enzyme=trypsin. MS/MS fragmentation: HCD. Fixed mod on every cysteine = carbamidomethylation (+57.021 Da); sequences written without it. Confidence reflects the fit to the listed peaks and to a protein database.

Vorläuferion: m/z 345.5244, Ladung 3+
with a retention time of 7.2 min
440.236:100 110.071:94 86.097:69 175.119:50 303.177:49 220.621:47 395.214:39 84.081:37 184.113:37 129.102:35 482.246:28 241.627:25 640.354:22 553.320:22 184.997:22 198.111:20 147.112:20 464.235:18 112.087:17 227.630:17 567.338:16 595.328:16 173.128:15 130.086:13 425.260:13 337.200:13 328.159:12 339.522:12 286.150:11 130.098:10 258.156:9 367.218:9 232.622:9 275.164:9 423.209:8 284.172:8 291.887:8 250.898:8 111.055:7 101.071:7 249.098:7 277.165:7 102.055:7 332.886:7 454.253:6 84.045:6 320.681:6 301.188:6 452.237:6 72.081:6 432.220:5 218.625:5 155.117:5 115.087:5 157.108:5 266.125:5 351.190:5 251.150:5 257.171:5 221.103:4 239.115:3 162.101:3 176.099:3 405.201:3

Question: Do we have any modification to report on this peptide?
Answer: The answer is no.

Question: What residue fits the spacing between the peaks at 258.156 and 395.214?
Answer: gap=137.058; residue=histidine (H); residue mass=137.059

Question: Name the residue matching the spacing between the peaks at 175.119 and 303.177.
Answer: The separation is 128.058, consistent with glutamine (Q) at residue mass 128.059.

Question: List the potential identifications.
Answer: RTHSLHQR
Assignment confidence: 99%
Alternatives: -

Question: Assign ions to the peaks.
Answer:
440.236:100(y3) 110.071:94(Imm-H) 86.097:69(Imm-L/I) 175.119:50(y1) 303.177:49(y2) 220.621:47(y3^2) 395.214:39(b3) 84.081:37(?) 184.113:37(?) 129.102:35(?) 482.246:28(b4) 241.627:25(b4^2) 640.354:22(y5) 553.320:22(y4) 184.997:22(?) 198.111:20(b3^2) 147.112:20(?) 464.235:18(b4-H2O) 112.087:17(Imm-R-NH3) 227.630:17(?) 567.338:16(a5) 595.328:16(b5) 173.128:15(?) 130.086:13(?) 425.260:13(?) 337.200:13(?) 328.159:12(?) 339.522:12(precursor-H2O^3) 286.150:11(y2-NH3) 130.098:10(?) 258.156:9(b2) 367.218:9(a3) 232.622:9(b4-H2O^2) 275.164:9(?) 423.209:8(y3-NH3) 284.172:8(?) 291.887:8(?) 250.898:8(?) 111.055:7(?) 101.071:7(Imm-Q) 249.098:7(?) 277.165:7(y4^2) 102.055:7(?) 332.886:7(?) 454.253:6(a4) 84.045:6(Imm-Q-NH3) 320.681:6(y5^2) 301.188:6(?) 452.237:6(?) 72.081:6(?) 432.220:5(?) 218.625:5(?) 155.117:5(?) 115.087:5(?) 157.108:5(y1-H2O) 266.125:5(int HQ) 351.190:5(?) 251.150:5(int LH) 257.171:5(?) 221.103:4(int TH-H2O) 239.115:3(int TH) 162.101:3(?) 176.099:3(?) 405.201:3(?)

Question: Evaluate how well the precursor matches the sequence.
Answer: Calc. m/z 345.5249, error -1.5 ppm.

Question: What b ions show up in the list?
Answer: b2, b3, b4 and b5.

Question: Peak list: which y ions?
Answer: y1, y2, y3, y4 and y5.